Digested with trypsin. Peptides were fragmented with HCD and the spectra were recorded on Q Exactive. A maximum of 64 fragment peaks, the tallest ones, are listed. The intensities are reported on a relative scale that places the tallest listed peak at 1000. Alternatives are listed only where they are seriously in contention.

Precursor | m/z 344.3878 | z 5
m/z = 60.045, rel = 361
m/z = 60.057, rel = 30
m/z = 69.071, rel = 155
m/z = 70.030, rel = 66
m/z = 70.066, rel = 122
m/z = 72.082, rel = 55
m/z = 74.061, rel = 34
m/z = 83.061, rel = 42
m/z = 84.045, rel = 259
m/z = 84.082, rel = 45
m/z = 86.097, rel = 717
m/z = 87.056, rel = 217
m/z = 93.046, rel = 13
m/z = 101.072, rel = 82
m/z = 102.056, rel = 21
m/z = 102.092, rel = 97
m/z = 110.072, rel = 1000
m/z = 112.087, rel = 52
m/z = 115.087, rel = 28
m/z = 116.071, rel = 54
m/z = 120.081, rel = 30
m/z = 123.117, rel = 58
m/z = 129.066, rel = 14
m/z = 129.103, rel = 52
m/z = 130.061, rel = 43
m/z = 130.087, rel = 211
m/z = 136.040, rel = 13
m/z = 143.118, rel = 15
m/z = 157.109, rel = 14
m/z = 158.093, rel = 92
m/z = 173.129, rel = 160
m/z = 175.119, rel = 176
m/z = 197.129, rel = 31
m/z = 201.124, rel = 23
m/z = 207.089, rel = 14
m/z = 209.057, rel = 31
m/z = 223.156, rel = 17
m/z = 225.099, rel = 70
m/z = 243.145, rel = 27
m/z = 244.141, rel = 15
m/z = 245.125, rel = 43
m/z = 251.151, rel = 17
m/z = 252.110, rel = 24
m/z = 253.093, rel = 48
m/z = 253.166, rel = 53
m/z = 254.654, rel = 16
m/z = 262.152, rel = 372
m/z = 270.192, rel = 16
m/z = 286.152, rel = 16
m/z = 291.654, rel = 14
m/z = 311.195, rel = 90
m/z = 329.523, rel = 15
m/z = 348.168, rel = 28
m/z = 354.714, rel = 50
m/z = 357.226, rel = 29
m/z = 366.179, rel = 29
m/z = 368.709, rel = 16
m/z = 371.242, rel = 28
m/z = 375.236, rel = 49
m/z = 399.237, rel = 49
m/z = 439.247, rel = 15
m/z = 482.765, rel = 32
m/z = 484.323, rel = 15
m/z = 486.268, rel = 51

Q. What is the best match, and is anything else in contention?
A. SLRELHLDHNQISR
ID confidence: secure, 99%
Other contenders: nothing close

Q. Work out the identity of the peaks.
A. 175.12 = y1, 262.15 = y2, 375.24 = y3, 201.12 = b2, 357.23 = b3, 486.27 = b4, 368.71 = b6^2, 482.77 = b8^2, 157.11 = y1-H2O, 158.09 = y1-NH3, 244.14 = y2-H2O, 245.13 = y2-NH3, 243.15 = y4-H2O^2, 60.05 = a1, 173.13 = a2, 223.16 = int. LH-CO, 225.10 = int. DH-CO, 251.15 = int. LH, 252.11 = int. HN, 253.09 = int. DH, 270.19 = int. LR, 286.15 = int. RE, 366.18 = int. HLD, 399.24 = int. LRE, 84.05 = imm. E-H2O, 86.10 = imm. L/I, 87.06 = imm. N, 101.07 = imm. Q, 102.06 = imm. E, 110.07 = imm. H, 112.09 = imm. R-NH3

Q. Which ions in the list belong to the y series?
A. y1, y2 and y3.

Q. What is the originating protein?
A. Fibromodulin (FMOD, Q06828), residues 177 to 190.

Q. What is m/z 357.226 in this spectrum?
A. m/z 357.226 corresponds to b3, i.e. the first 3 residues (SLR), charge 1+.

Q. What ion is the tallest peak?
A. What appears at m/z 110.072 is imm. H, namely the immonium ion of histidine.